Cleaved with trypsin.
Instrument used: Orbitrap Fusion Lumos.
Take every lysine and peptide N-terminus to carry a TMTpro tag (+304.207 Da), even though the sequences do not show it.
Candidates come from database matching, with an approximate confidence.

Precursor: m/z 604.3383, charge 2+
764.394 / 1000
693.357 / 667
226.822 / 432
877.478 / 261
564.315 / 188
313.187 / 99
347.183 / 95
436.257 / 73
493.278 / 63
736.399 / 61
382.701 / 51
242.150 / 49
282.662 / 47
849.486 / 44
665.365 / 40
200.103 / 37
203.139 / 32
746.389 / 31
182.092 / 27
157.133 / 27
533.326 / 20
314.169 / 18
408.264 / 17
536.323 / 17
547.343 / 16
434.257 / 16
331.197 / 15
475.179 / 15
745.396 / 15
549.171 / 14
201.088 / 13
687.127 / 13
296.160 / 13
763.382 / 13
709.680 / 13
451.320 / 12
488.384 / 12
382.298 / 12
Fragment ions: 203.139 [y2 +AL] | 331.197 [y3 +Q] | 436.257 [b1 +M] | 493.278 [b2 +G] | 564.315 [b3 +A] | 693.357 [b4 +E] | 764.394 [b5 +A] | 877.478 [b6 +I] | 313.187 [y3-18] | 314.169 [y3-17] | 746.389 [b5-18] | 408.264 [a1] | 536.323 [a3] | 665.365 [a4] | 736.399 [a5] | 849.486 [a6] | 200.103 [internal QA] | 201.088 [internal AE] | 242.150 [internal IQ]
What it could be: {"MGAEAIQAL": "very strong"}
Modifications: only the fixed ones; Chemical formula: C46[13C]7H91N11[15N]2O16S; Calculated mass: 1206.6603 Da; Mass error: +1.4 ppm; Explained intensity: 76%; Bonds covered: 7 of 8; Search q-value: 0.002; Termini: one end was not made by the enzyme; Order not shown by the fragments: A8-L9